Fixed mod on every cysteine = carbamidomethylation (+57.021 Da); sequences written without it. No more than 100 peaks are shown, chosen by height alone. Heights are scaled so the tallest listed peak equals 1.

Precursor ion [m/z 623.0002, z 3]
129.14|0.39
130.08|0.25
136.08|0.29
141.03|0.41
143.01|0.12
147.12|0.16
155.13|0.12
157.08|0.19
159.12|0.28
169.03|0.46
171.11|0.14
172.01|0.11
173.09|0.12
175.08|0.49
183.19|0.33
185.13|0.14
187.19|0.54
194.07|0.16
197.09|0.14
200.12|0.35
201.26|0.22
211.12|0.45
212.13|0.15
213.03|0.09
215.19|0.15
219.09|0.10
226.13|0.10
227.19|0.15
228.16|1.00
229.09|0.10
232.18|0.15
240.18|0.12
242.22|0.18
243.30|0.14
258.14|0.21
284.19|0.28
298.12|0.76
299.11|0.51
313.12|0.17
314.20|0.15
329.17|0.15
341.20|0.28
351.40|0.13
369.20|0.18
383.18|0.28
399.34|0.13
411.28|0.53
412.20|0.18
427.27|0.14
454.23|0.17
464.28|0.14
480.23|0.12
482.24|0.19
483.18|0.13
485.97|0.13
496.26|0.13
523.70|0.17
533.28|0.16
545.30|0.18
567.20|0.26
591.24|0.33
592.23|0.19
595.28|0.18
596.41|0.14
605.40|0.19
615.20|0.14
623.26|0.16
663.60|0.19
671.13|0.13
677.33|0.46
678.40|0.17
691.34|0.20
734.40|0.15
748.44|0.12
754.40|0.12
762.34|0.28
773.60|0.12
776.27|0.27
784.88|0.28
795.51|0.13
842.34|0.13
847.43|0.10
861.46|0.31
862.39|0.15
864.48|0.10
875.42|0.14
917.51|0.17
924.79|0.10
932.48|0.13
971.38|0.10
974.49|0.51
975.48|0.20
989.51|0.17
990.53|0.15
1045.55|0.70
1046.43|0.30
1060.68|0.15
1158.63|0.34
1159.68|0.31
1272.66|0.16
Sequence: VQAPAELLAGYYHAVHK
Reliability: 0.99
Alternative assignments: none close
Explained intensity: 30% | Backbone bonds with an ion: 12 of 16 | Measured neutral mass: 1865.979 Da | Order taken from the database: V1-Q2, P4-L7
Annotated peaks: 147.12 y1, 284.19 y2, 383.18 y3, 454.23 y4, 591.24 y5, 754.40 y6, 917.51 y7, 974.49 y8, 1045.55 y9, 1158.63 y10, 784.88 y14++, 228.16 b2, 129.14 y1-H2O, 211.12 b2-NH3, 932.48 b10-H2O, 200.12 a2, 136.08 imm(Y), 975.48 y8 isotope, 1046.43 y9 isotope, 1159.68 y10 isotope

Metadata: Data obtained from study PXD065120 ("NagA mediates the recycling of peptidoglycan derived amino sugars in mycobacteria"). The sample derives from Mycolicibacterium smegmatis. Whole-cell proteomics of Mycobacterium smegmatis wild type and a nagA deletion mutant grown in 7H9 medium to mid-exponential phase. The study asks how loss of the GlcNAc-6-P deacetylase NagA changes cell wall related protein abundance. Conditions of this sample: material: whole cells; medium: Middlebrook 7H9; time: mid-exponential phase (OD600 0.8); genotype: nagA deletion mutant. The digest was prepared with trypsin. Instrument = Orbitrap Fusion. Fragments were measured at unit resolution, so match them within 0.5 m/z.